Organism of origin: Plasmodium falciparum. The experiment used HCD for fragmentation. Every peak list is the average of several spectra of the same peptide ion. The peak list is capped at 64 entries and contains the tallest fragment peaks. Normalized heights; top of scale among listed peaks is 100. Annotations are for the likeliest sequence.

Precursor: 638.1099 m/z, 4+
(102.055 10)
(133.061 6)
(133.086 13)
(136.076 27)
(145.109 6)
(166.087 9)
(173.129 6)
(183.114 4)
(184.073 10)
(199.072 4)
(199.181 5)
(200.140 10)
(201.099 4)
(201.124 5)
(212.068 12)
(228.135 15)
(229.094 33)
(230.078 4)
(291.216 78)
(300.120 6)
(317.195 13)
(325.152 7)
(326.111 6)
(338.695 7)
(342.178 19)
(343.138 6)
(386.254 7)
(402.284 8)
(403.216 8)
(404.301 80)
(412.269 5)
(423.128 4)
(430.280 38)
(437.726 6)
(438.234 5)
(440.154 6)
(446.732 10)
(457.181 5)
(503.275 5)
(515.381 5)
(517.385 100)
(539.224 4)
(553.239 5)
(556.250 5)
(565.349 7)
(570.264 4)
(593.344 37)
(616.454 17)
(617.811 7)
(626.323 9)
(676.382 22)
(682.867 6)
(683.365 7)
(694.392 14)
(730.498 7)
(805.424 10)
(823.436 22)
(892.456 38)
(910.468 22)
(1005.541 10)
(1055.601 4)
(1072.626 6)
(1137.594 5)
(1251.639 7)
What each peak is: y(1) = 291.216, y(2) = 404.301, y(3) = 517.385, y(4) = 616.454, y(5) = 730.498, y(8) = 1072.626, b(2) = 317.195, b(3) = 430.280, b(4) = 593.344, b(5) = 694.392, b(6) = 823.436, b(7) = 910.468, b(9) = 1137.594, b(10) = 1251.639, y(8)-NH3 = 1055.601, b(3)-H2O = 412.269, b(5)-H2O = 676.382, b(6)-H2O = 805.424, b(7)-H2O = 892.456, b(8)-H2O = 1005.541, a(3) = 402.284, a(4) = 565.349, internal SI-CO = 173.129, internal SI-H2O = 183.114, internal IN-CO = 200.140, internal NN-CO = 201.099, internal SI = 201.124, internal IN = 228.135, internal NN = 229.094, internal INN = 342.178, internal NNN = 343.138, internal NNNN = 457.181, imm. E = 102.055, imm. Y = 136.076, intact tag = 145.109
Assignment: (itraq4)-ATIYTESINNIINNNNVLLK(itraq4) (99%)
PTMs: an iTRAQ 4-plex tag on the N-terminus and an iTRAQ 4-plex tag on K20 | Bond coverage: 14 of 19